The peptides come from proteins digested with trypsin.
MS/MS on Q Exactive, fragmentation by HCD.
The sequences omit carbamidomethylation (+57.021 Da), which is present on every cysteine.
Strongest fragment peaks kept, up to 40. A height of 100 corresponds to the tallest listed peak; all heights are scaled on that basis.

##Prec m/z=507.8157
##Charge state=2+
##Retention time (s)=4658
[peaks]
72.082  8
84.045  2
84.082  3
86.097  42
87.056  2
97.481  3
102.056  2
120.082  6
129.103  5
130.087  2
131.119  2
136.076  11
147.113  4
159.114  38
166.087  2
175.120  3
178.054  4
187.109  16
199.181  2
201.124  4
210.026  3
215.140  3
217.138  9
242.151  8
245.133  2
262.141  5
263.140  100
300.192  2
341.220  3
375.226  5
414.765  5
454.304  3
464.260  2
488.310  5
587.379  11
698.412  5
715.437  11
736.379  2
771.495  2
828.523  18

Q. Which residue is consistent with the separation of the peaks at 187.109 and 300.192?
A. The gap equals 113.083 and corresponds to leucine or isoleucine (L/I), which has a residue mass of 113.084.

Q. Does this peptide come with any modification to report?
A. No, nothing to report.

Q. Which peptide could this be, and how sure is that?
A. SVIQVLIDK
Probability: 99%

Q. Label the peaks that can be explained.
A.
m/z 147.113: y1+
m/z 262.141: y2+
m/z 375.226: y3+
m/z 488.310: y4+
m/z 587.379: y5+
m/z 715.437: y6+
m/z 828.523: y7+
m/z 414.765: y7++
m/z 187.109: b2+
m/z 300.192: b3+
m/z 129.103: y1-H2O+
m/z 130.087: y1-NH3+
m/z 698.412: y6-NH3+
m/z 159.114: a2+
m/z 242.151: int. IQ
m/z 341.220: int. VIQ
m/z 454.304: int. IQVL
m/z 72.082: imm V
m/z 84.045: imm Q-NH3
m/z 84.082: imm K-NH3
m/z 86.097: imm L/I